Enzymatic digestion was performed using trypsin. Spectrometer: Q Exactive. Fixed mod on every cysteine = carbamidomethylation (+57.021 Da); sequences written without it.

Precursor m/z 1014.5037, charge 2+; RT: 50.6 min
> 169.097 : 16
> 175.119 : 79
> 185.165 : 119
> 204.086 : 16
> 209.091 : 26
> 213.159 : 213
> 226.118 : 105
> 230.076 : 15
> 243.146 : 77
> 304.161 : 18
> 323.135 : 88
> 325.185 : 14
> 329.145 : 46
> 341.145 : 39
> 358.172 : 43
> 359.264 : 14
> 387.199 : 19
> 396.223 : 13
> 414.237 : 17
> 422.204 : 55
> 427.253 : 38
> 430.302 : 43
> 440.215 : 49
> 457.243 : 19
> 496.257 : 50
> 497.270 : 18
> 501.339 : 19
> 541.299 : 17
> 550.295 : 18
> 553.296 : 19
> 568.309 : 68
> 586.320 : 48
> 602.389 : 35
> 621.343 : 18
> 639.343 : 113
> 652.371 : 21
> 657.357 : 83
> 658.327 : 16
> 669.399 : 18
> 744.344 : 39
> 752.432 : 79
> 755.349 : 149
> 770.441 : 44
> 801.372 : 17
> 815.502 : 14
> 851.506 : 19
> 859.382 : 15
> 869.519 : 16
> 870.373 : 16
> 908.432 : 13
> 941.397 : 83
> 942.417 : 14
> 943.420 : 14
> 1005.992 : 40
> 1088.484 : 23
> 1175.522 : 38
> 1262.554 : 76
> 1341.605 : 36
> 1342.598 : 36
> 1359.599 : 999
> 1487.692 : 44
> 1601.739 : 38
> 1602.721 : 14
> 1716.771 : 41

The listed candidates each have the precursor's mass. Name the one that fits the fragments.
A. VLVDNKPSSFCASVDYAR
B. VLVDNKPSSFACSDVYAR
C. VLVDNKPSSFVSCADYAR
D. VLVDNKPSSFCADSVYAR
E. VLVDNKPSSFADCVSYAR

E, i.e. VLVDNKPSSFADCVSYAR. Match counts for b and y ions: 16 for A, 17 for B, 16 for C, 16 for D and 19 for E.

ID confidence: fairly high, 90%
Fragment assignments: y12 (1359.599), b2 (213.159), y6 (755.349), a2 (185.165), y8 (941.397), y1 (175.119), internal NK (243.146), y11 (1262.554), y4 (496.257), internal VDN (329.145), y13 (1487.692), internal DNK (358.172), y15 (1716.771), prec-NH3 2+ (1005.992), y13 2+ (744.344), y14 (1601.739), b4 (427.253), y10 (1175.522), y12-NH3 (1342.598), y12-H2O (1341.605), y9 (1088.484), b6-NH3 (652.371), internal VDNK (457.243), b6 (669.399), y14 2+ (801.372), b5 (541.299), y7 (870.373), internal DN (230.076), b15-NH3 (1602.721), y16 2+ (908.432)